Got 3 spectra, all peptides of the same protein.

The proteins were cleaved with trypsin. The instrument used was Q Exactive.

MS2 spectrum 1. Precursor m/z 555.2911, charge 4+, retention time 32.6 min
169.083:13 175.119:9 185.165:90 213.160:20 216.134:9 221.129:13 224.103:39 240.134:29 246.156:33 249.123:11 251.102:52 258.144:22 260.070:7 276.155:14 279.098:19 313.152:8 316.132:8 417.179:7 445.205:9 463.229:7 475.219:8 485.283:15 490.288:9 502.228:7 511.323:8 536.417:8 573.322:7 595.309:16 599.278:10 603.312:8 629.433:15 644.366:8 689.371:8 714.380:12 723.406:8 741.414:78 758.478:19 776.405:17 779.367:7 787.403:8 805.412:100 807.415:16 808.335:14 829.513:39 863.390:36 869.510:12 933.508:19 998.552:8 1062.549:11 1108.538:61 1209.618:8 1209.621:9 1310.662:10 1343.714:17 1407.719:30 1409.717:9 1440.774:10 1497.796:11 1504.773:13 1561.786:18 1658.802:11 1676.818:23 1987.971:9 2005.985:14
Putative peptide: LVNSKDGPPTFEKPAM(+15.99)TIEK
ID confidence: 99%
Fragment ions:
* 185.165 = a2
* 213.160 = b2
* 258.144 = y2-H2O
* 276.155 = y2
* 316.132 = internal PAM(+15.99)
* 417.179 = internal PAM(+15.99)T
* 445.205 = internal NSKD
* 475.219 = internal PTFE
* 490.288 = y4
* 573.322 = y5-CH4SO
* 603.312 = internal PTFEK
* 644.366 = y6-CH4SO
* 714.380 = b7
* 741.414 = y7-CH4SO
* 787.403 = y7-H2O
* 805.412 = y7
* 869.510 = y8-CH4SO
* 933.508 = y8
* 998.552 = y9-CH4SO
* 1062.549 = y9
* 1209.618 = y10
* 1310.662 = y11
* 1343.714 = y12-CH4SO
* 1407.719 = y12
* 1440.774 = y13-CH4SO
* 1497.796 = y14-CH4SO
* 1504.773 = y13
* 1561.786 = y14
* 1658.802 = y15-H2O
* 1676.818 = y15
* 1987.971 = y18-H2O
* 2005.985 = y18

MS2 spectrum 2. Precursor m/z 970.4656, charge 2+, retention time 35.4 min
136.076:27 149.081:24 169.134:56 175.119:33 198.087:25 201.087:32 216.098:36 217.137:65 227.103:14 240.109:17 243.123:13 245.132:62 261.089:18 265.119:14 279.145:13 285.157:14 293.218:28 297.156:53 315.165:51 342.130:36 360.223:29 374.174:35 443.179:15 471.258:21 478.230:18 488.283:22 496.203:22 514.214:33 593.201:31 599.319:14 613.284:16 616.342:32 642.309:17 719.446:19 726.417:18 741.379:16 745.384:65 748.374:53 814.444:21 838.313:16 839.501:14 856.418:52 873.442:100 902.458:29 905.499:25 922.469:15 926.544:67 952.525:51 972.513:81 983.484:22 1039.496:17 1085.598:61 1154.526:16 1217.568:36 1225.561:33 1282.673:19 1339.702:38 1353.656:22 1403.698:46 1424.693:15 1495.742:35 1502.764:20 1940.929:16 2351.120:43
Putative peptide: LMEYGNM(+15.99)LVQEQQNVK
ID confidence: 99%
Fragment ions:
* 136.076 = Y immonium
* 217.137 = a2
* 245.132 = b2
* 360.223 = y3
* 374.174 = b3
* 471.258 = y4-NH3
* 488.283 = y4
* 599.319 = y5-NH3
* 616.342 = y5
* 745.384 = y6
* 838.313 = b7-NH3
* 856.418 = y7-NH3
* 873.442 = y7
* 972.513 = y8
* 1085.598 = y9
* 1282.673 = y11-CH4SO
* 1339.702 = y12-CH4SO
* 1403.698 = y12
* 1502.764 = y13-CH4SO

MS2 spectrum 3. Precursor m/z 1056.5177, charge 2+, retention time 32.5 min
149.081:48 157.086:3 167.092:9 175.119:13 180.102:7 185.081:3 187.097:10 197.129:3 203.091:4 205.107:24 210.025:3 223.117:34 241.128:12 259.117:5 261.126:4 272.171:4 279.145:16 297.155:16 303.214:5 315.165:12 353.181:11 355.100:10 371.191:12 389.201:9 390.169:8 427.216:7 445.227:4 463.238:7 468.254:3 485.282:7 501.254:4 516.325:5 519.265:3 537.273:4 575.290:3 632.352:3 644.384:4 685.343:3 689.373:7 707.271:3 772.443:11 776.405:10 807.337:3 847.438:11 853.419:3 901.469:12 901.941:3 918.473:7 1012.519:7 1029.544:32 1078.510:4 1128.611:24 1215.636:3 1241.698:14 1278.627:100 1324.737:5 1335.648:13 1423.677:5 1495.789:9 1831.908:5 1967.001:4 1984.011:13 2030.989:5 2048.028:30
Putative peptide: LM(+15.99)EYGNM(+15.99)LVQEQQNVKR
ID confidence: 98%
Fragment ions:
* 175.119 = y1
* 197.129 = b2-CH4SO
* 261.126 = b2
* 303.214 = y2
* 390.169 = b3
* 516.325 = y4
* 644.384 = y5
* 707.271 = b6-NH3
* 772.443 = y6
* 807.337 = b7-CH4SO
* 853.419 = y14-NH3 2+
* 1012.519 = y8-NH3
* 1029.544 = y8
* 1128.611 = y9
* 1241.698 = y10
* 1324.737 = y11-CH4SO
* 1495.789 = y13-CH4SO

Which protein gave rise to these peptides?
Ribulose bisphosphate carboxylase/oxygenase activase, chloroplastic (LOC112292188, A0A2K1JCZ6, Physcomitrium patens).

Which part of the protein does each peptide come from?
LVNSKDGPPTFEKPAMTIEK (375-394), LMEYGNMLVQEQQNVK (395-410), LMEYGNMLVQEQQNVKR (395-411).

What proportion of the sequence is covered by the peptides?
The peptides include 37 of the 447 residues of the protein (8%).